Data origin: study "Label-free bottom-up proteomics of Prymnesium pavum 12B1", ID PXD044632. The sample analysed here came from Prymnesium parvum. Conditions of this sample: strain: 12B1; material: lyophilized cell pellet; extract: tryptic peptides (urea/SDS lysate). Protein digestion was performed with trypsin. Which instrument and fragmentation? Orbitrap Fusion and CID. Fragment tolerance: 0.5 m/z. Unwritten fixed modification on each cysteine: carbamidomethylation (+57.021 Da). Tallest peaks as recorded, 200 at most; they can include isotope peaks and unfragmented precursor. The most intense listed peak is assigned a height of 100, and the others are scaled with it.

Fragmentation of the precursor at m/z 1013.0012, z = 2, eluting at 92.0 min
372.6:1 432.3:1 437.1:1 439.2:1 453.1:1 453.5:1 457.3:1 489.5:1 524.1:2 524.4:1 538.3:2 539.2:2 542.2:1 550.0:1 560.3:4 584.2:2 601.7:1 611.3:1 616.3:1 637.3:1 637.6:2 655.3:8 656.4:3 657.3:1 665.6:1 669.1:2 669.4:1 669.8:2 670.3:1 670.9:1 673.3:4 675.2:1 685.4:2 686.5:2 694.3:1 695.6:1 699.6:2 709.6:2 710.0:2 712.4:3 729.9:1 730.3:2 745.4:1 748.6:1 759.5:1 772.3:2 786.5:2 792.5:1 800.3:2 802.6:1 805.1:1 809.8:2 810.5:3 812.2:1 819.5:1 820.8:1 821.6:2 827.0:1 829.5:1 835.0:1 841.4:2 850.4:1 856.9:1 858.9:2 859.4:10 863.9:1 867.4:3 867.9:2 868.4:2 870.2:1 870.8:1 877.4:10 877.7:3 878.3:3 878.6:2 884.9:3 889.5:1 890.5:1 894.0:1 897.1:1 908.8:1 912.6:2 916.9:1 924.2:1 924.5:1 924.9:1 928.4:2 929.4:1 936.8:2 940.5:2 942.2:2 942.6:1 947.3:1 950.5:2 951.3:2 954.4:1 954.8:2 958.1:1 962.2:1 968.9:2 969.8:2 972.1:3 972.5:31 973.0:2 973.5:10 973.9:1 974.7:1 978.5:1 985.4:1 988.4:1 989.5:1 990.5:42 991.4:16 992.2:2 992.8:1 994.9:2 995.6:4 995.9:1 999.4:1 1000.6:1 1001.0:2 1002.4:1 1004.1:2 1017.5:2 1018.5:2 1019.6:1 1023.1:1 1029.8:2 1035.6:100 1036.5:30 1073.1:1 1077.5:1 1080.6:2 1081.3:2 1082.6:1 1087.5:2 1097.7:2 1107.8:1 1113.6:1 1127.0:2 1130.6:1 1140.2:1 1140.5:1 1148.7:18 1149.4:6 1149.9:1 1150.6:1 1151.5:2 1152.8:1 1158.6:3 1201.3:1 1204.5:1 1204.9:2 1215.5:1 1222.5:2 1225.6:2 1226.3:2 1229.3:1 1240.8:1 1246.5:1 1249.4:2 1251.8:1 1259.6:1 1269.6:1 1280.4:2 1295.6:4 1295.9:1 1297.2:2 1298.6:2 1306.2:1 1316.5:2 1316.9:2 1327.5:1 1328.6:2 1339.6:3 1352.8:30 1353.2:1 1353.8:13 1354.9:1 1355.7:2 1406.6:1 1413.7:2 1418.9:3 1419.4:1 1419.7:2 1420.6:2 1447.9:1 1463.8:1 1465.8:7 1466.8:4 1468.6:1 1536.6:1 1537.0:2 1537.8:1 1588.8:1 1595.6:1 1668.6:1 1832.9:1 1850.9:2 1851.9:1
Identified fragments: 709.6: y6; 810.5: y7; 867.4: y8; 1035.6: y10; 1148.7: y11; 1295.6: y12; 1352.8: y13; 1465.8: y14; 560.3: b7; 673.3: b8; 877.4: b10; 990.5: b11; 1087.5: b12; 1158.6: b13; 1017.5: y10-18; 655.3: b8-18; 712.4: b9-18; 859.4: b10-18; 972.5: b11-18; 656.4: b8-18 M+1; 991.4: b11 M+1; 1018.5: y10-18 M+1; 1036.5: y10 M+1; 1466.8: y14 M+1
Best hit: SDAGGTALGFIPAGTGNTYVR, 99%
Mods: none
Elemental formula: C88H137N25O30
Mass error: -4.2 ppm
Share of listed intensity explained: 55%
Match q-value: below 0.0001
Source protein: DAGKc domain-containing protein (AB1Y20_004272, A0AB34J993)
Position in protein: 112-132
Precursor neutral mass: 2023.988 Da